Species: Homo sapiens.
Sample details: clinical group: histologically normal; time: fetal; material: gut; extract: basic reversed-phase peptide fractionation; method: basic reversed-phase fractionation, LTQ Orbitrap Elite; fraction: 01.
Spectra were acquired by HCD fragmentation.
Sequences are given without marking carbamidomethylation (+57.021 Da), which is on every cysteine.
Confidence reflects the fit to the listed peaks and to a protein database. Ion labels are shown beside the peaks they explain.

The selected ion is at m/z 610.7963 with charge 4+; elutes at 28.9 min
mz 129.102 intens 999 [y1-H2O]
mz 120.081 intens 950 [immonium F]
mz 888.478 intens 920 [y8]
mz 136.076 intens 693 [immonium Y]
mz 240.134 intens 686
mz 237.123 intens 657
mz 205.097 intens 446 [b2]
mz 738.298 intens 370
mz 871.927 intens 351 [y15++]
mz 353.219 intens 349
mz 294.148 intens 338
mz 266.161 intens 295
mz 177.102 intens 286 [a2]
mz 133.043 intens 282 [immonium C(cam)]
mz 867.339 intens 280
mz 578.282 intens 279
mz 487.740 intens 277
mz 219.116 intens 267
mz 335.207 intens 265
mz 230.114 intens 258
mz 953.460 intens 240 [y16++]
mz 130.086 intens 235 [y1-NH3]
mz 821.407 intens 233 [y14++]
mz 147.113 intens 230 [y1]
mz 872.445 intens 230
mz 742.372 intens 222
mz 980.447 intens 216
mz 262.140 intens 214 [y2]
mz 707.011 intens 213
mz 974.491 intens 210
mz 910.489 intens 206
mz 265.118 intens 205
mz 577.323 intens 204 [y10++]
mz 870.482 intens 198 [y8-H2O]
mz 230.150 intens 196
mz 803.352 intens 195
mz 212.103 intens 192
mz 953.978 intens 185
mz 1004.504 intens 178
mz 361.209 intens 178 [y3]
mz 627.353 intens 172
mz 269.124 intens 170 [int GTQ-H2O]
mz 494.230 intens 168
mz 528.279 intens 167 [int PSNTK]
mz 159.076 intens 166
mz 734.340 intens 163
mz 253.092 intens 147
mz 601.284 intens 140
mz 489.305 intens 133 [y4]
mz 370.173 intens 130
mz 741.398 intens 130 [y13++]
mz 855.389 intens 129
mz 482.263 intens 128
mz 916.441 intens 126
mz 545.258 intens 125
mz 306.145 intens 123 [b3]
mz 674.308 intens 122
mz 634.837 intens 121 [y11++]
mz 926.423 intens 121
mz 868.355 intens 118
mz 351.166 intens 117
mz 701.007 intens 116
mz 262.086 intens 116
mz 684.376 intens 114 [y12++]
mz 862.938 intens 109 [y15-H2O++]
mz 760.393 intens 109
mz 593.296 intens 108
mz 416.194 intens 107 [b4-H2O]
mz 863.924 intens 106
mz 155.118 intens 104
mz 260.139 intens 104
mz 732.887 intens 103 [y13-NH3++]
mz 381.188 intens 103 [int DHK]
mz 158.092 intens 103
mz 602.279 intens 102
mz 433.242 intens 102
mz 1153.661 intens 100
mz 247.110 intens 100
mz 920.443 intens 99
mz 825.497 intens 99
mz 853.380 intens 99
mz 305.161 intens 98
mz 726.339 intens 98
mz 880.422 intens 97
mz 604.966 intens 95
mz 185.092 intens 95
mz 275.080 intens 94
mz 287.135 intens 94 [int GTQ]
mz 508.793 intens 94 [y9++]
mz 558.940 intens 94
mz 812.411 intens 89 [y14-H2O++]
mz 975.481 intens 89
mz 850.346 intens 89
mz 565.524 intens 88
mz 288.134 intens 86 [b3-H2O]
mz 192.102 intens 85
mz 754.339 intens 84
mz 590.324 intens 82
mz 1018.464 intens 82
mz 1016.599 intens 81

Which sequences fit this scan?
  FGTQTYTCNVDHKPSNTKVDK | 0.99

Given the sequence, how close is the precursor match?
Computed m/z 610.7945, giving +3.0 ppm error.